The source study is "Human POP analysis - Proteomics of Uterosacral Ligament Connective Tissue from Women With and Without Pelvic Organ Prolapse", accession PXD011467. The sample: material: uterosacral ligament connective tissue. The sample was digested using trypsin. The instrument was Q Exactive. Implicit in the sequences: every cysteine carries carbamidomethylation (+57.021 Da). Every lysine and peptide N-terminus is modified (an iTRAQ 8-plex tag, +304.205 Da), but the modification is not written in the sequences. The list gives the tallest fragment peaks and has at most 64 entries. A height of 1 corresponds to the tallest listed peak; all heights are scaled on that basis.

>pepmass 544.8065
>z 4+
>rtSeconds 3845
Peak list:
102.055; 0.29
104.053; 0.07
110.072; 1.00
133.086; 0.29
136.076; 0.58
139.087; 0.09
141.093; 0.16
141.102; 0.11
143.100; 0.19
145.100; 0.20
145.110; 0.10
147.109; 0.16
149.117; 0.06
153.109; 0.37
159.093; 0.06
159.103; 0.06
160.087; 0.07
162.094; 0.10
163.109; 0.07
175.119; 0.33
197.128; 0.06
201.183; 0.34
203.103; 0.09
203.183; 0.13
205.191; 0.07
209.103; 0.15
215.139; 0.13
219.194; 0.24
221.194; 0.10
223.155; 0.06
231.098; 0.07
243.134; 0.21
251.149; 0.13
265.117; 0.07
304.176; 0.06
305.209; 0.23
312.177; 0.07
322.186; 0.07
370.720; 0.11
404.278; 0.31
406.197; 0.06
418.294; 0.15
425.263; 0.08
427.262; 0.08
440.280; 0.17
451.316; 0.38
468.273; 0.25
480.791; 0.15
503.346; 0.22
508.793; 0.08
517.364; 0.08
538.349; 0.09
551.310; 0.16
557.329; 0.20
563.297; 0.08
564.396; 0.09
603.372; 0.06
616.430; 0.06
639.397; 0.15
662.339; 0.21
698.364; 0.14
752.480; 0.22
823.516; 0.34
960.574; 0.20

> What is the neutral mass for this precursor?
Taking the proton mass 1.00728 off the m/z and then multiplying by 4 gives 2175.197 Da.

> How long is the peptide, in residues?
15 amino acid residues.

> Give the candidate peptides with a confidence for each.
YTELEYIHALTLLHR (0.99)

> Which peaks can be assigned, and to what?
m/z 175.119: y1
m/z 312.177: y2
m/z 425.263: y3
m/z 538.349: y4
m/z 639.397: y5
m/z 752.480: y6
m/z 823.516: y7
m/z 960.574: y8
m/z 480.791: y8²⁺
m/z 468.273: b1
m/z 698.364: b3
m/z 551.310: b2-H2O
m/z 440.280: a1
m/z 322.186: int(IHA)
m/z 406.197: int(LEY)
m/z 102.055: imm E
m/z 110.072: imm H
m/z 136.076: imm Y

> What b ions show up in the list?
b1 and b3.

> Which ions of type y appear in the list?
y1, y2, y3, y4, y5, y6, y7 and y8.

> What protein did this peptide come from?
Exocyst complex component 4 (EXOC4, Q96A65), residues 920 to 934.